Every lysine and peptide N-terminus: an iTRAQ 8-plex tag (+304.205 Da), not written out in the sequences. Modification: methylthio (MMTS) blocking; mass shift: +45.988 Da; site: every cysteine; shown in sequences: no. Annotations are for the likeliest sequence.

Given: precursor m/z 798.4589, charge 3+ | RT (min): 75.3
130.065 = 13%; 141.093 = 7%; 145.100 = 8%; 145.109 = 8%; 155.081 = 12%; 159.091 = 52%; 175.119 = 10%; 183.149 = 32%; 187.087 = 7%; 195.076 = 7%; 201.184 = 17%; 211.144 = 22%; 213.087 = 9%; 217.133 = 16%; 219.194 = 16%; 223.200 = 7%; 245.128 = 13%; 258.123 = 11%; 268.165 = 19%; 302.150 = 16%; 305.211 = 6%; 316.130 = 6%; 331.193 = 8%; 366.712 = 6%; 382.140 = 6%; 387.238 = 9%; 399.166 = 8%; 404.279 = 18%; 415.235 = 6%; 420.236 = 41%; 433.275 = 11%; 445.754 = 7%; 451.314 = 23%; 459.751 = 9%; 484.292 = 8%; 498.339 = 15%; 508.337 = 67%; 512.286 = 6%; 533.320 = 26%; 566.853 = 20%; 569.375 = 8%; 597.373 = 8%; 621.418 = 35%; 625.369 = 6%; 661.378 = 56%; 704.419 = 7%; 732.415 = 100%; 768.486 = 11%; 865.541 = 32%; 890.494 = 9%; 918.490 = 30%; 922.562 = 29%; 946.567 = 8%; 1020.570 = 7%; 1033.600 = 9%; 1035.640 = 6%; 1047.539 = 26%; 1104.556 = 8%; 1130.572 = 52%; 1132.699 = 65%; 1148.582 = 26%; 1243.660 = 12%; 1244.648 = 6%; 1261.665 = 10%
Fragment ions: y1 +K (451.314); y2 +G (508.337); y3 +L (621.418); y4 +F (768.486); y5 +P (865.541); y5^2 (433.275); y6 +G (922.562); y7 +L (1035.640); y8 +P (1132.699); y8^2 (566.853); b1 +D (420.236); b2 +I (533.320); b3 +Q (661.378); b4 +A (732.415); b5 +W (918.490); b6 +E (1047.539); b7 +T (1148.582); b8 +I (1261.665); b7-H2O (1130.572); b8-H2O (1243.660); b8-NH3 (1244.648); a4 (704.419); a5 (890.494); GP internal (155.081); IP-CO internal (183.149); IP internal (211.144); PF-CO internal (217.133); PF internal (245.128); AW internal (258.123); PLG internal (268.165); GPF internal (302.150); WE internal (316.130); PLGPF internal (512.286); PLGPFL internal (625.369); immonium W (159.091); intact tag (305.211)
Best match: DIQAWETIPLGPFLGK - 99%
Mods: only the fixed ones | Molecular formula: C99[13C]14H177N25[15N]2O29 | Precursor error: -2.8 ppm | Matched intensity: 78% | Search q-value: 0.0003 | Observed mass: 2392.355 Da | Order not fixed by the main ion series: none

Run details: The sample derives from Triticum aestivum. Protein digestion was performed with trypsin. MS used: Q Exactive HF.